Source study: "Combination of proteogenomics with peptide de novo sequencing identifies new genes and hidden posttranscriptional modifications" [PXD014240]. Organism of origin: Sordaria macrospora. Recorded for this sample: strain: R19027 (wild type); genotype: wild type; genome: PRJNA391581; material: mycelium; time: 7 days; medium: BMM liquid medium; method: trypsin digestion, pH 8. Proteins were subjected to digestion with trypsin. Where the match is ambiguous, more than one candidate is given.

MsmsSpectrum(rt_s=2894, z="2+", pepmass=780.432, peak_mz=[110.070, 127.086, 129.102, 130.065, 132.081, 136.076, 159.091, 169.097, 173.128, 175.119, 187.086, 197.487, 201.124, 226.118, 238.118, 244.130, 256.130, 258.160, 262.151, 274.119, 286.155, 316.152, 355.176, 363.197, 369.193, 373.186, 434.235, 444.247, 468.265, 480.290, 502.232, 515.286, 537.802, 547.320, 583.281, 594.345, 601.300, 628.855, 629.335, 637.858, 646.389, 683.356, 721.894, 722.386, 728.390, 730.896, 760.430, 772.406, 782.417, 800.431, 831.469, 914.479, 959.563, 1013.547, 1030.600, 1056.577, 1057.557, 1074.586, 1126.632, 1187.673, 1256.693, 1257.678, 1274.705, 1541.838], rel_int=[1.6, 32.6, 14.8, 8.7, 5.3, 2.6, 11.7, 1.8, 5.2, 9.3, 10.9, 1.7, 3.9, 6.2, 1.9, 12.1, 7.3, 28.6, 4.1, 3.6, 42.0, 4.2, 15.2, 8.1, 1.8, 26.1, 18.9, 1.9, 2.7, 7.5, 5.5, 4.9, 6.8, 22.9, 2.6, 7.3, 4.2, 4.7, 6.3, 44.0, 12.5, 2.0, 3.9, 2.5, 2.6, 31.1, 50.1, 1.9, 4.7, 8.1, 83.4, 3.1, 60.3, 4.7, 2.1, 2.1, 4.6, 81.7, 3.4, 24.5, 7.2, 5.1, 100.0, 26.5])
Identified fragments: [(175.119, "y1 +R"), (262.151, "y2 +S"), (363.197, "y3 +T"), (434.235, "y4 +A"), (547.320, "y5 +L"), (646.389, "y6 +V"), (760.430, "y7 +N"), (831.469, "y8 +A"), (959.563, "y9 +K"), (480.290, "y9^2"), (1074.586, "y10 +D"), (537.802, "y10^2"), (1187.673, "y11 +L"), (594.345, "y11^2"), (1274.705, "y12 +S"), (637.858, "y12^2"), (730.896, "y13^2 +W"), (286.155, "b2 +VW"), (373.186, "b3 +S"), (601.300, "b5 +LD"), (800.431, "b7 +KA"), (914.479, "b8 +N"), (1013.547, "b9 +V"), (1126.632, "b10 +L"), (1056.577, "y10-18"), (1057.557, "y10-17"), (1256.693, "y12-18"), (1257.678, "y12-17"), (628.855, "y12-18^2"), (629.335, "y12-17^2"), (721.894, "y13-18^2"), (722.386, "y13-17^2"), (355.176, "b3-18"), (468.265, "b4-18"), (583.281, "b5-18"), (782.417, "b7-18"), (258.160, "a2"), (173.128, "int(SL-28)"), (201.124, "int(SL)"), (244.130, "int(DK)"), (274.119, "int(WS)"), (316.152, "int(SLD)"), (444.247, "int(SLDK)"), (502.232, "int(WSLD)"), (159.091, "W immonium")]
Top hit: VWSLDKANVLATSR
Match confidence: very high, 99%
Alternative assignments: none
PTMs: none
Monoisotopic mass: 1558.8467 Da
Share of listed intensity explained: 85%
Cleavages seen: 13 of 13